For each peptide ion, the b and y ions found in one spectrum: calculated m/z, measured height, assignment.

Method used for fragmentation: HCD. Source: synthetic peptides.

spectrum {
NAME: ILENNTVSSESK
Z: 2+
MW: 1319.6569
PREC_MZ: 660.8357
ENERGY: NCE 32
m/z,Intensität,Zuordnung
147.11,4,y1
227.18,56,b2
234.14,22,y2
356.22,8,b3
363.19,6,y3
450.22,17,y4
470.26,2,b4
537.25,63,y5
604.29,4,y11++
636.32,32,y6
737.37,26,y7
851.41,25,y8
965.45,53,y9
1094.50,100,y10
1207.58,24,y11
}

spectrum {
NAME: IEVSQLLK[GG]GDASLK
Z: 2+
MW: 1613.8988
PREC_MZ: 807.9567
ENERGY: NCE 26
m/z,Intensität,Zuordnung
147.11,19,y1
243.13,78,b2
260.20,11,y2
342.20,36,b3
347.23,17,y3
418.27,23,y4
429.23,12,b4
533.29,11,y5
557.29,24,b5
590.31,96,y6
637.36,51,y11++
670.38,39,b6
686.89,100,y12++
751.41,52,y13++
783.46,27,b7
832.45,98,y7
945.54,99,y8
1025.60,41,b8
1058.62,69,y9
1082.62,7,b9
1186.68,36,y10
1197.65,15,b10
1268.68,6,b11
1273.71,64,y11
1372.78,24,y12
1468.80,9,b13
}

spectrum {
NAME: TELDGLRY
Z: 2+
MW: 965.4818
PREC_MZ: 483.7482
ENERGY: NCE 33
m/z,Intensität,Zuordnung
182.08,60,y1
231.10,55,b2
338.18,6,y2
344.18,1,b3
451.27,3,y3
508.29,64,y4
623.31,55,y5
736.40,100,y6
785.42,4,b7
865.44,11,y7
}

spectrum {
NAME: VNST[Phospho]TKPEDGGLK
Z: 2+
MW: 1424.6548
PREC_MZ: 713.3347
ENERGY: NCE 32
m/z,Intensität,Zuordnung
147.11,21,y1
214.12,25,b2
260.20,6,y2
301.15,10,b3
374.24,43,y4
489.27,8,y5
563.26,4,y10++
606.78,5,y11++
663.80,16,y12++
711.31,4,b6
715.36,100,y7
843.46,22,y8
944.50,29,y9
1052.43,4,b9
1212.55,4,y11
}

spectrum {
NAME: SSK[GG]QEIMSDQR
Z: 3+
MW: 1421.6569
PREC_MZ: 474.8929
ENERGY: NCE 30
m/z,Intensität,Zuordnung
175.07,5,b2
175.12,5,y1
253.12,3,y4++
273.14,2,b4++
303.18,66,y2
318.64,4,y5++
337.66,4,b5++
394.20,1,b6++
417.21,5,b3
418.20,11,y3
505.24,83,y4
545.27,6,b4
624.80,2,y9++
636.28,100,y5
674.31,31,b5
749.36,12,y6
787.39,12,b6
878.40,4,y7
1006.46,1,y8
}

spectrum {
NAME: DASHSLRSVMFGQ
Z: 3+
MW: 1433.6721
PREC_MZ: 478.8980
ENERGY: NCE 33
m/z,Intensität,Zuordnung
147.08,100,y1
187.07,47,b2
204.10,21,y2
274.10,1,b3
351.17,2,y3
384.19,6,b7++
411.16,4,b4
427.71,32,b8++
477.24,82,b9++
498.19,2,b5
542.76,55,b10++
616.30,11,b11++
644.81,12,b12++
854.41,4,b8
953.48,11,b9
1084.52,12,b10
}

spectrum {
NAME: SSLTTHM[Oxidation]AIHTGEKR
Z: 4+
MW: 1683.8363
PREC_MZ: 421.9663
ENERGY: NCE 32
m/z,Intensität,Zuordnung
175.07,53,b2
175.12,48,y1
295.67,17,y5++
303.21,62,y2
364.20,32,y6++
389.20,2,b4
399.20,38,y10+++
420.74,4,y7++
432.26,4,y3
432.89,29,y11+++
456.26,16,y8++
466.57,57,y12+++
489.28,68,y4
504.26,21,y13+++
529.77,38,y9++
533.28,13,y14+++
590.33,100,y5
598.30,67,y10++
648.83,32,y11++
699.35,39,y12++
727.38,61,y6
840.47,18,y7
911.51,26,y8
1058.54,10,y9
}

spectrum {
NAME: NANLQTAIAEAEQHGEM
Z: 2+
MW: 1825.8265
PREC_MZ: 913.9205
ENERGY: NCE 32
m/z,Intensität,Zuordnung
186.09,100,b2
300.13,75,b3
413.21,48,b4
473.18,68,y4
541.27,7,b5
601.24,14,y5
642.32,6,b6
713.36,11,b7
730.28,15,y6
801.32,27,y7
930.36,26,y8
1001.40,63,y9
1114.48,36,y10
1185.52,26,y11
1286.57,32,y12
1414.63,14,y13
1527.71,9,y14
}

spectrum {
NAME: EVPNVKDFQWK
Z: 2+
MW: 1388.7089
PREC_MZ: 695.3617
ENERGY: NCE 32
m/z,Intensität,Zuordnung
147.11,7,y1
229.12,5,b2
333.19,12,y2
334.19,1,b6++
461.25,2,y3
532.78,8,y8++
581.31,100,y9++
608.32,10,y4
630.84,3,y10++
723.35,12,y5
851.44,17,y6
950.51,11,y7
1064.55,7,y8
1161.61,21,y9
}

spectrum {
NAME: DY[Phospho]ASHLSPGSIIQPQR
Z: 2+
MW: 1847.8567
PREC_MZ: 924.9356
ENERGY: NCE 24
m/z,Intensität,Zuordnung
175.12,24,y1
400.23,52,y3
528.29,27,y4
641.37,6,y5
654.19,28,b5
666.87,26,y12++
710.39,14,y13++
745.91,4,y14++
754.46,4,y6
767.28,59,b6
854.31,56,b7
867.42,33,y15++
995.56,100,y9
1082.60,80,y10
1195.68,22,y11
1208.50,4,b11
1321.58,16,b12
1449.64,27,b13
1674.75,6,b15
}

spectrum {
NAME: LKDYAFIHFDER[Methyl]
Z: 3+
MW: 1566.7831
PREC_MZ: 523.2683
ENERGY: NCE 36
m/z,Intensität,Zuordnung
189.13,21,y1
242.19,7,b2
318.18,100,y2
357.21,6,b3
359.17,45,y5++
415.71,10,y6++
433.20,15,y3
489.25,10,y7++
524.76,16,y8++
580.27,49,y4
591.31,1,b5
606.30,9,y9++
663.81,13,y10++
717.33,86,y5
727.86,5,y11++
738.38,7,b6
830.42,38,y6
977.48,24,y7
1048.52,16,y8
1211.58,1,y9
1326.61,4,y10
}

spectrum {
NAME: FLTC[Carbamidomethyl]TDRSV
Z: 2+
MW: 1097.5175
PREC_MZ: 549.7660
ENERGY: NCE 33
m/z,Intensität,Zuordnung
261.16,18,b2
361.22,9,y3
362.21,3,b3
369.17,4,y6++
419.69,4,y7++
476.25,7,y4
491.23,1,b8++
577.29,26,y5
737.32,34,y6
838.37,100,y7
951.46,10,y8
}

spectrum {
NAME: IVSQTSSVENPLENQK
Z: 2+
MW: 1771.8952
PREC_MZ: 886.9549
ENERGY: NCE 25
m/z,Intensität,Zuordnung
147.11,8,y1
213.16,35,b2
275.17,10,y2
300.19,8,b3
389.21,49,y3
428.25,16,b4
518.26,27,y4
529.30,29,b5
616.33,8,b6
631.34,4,y5
673.33,6,y12++
703.36,8,b7
728.39,92,y6
737.36,16,y13++
780.88,80,y14++
802.43,16,b8
830.41,8,y15++
842.44,67,y7
931.47,20,b9
971.48,100,y8
1045.52,22,b10
1070.55,37,y9
1157.58,49,y10
1244.61,69,y11
1255.65,6,b12
1345.66,45,y12
1384.70,8,b13
1473.72,2,y13
1560.75,16,y14
}

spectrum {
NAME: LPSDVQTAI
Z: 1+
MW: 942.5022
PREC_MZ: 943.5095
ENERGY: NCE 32
m/z,Intensität,Zuordnung
132.10,5,y1
203.14,6,y2
211.14,22,b2
298.18,13,b3
304.19,5,y3
413.20,100,b4
432.25,10,y4
512.27,84,b5
531.31,2,y5
640.33,66,b6
741.38,23,b7
812.41,31,b8
830.43,21,y8
}